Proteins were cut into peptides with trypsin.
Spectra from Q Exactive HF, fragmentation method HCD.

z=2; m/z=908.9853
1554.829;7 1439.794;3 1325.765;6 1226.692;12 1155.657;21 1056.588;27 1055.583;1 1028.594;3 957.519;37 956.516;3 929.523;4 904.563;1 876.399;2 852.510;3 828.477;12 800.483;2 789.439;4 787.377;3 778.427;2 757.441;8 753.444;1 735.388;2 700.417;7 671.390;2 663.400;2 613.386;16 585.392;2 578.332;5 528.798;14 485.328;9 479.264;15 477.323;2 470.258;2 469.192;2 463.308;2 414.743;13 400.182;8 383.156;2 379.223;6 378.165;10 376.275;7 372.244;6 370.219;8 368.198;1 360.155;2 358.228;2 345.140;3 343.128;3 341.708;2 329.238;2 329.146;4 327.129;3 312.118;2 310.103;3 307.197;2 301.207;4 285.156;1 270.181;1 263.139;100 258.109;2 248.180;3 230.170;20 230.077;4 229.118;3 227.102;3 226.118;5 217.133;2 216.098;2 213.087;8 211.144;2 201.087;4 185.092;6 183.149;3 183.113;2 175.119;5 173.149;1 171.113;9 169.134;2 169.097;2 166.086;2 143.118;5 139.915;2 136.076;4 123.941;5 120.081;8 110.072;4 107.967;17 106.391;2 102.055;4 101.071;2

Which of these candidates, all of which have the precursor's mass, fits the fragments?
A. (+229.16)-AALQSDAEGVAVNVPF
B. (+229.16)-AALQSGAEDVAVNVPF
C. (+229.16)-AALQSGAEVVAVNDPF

Best fit: C
For the b and y ions, the match counts are 8 for A, 11 for B and 17 for C.

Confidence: 99%
Peaks accounted for: 166.086 is y1+ | 263.139 is y2+ | 378.165 is y3+ | 301.207 is b1+ | 372.244 is b2+ | 485.328 is b3+ | 613.386 is b4+ | 700.417 is b5+ | 757.441 is b6+ | 828.477 is b7+ | 957.519 is b8+ | 1056.588 is b9+ | 1155.657 is b10+ | 1226.692 is b11+ | 1325.765 is b12+ | 1439.794 is b13+ | 1554.829 is b14+ | 360.155 is y3-H2O+ | 585.392 is a4+ | 800.483 is a7+ | 929.523 is a8+ | 1028.594 is a9+ | 143.118 is VA-CO internal | 171.113 is VA internal | 185.092 is DP-CO internal | 201.087 is AE internal | 213.087 is DP internal | 216.098 is QS internal | 229.118 is EV internal | 230.077 is ND internal | 258.109 is GAE internal | 270.181 is VVA internal | 285.156 is AVN internal | 327.129 is NDP internal | 329.146 is VND internal | 345.140 is SGAE internal | 400.182 is AVND internal | 101.071 is imm. Q | 102.055 is imm. E | 120.081 is imm. F | 230.170 is intact tag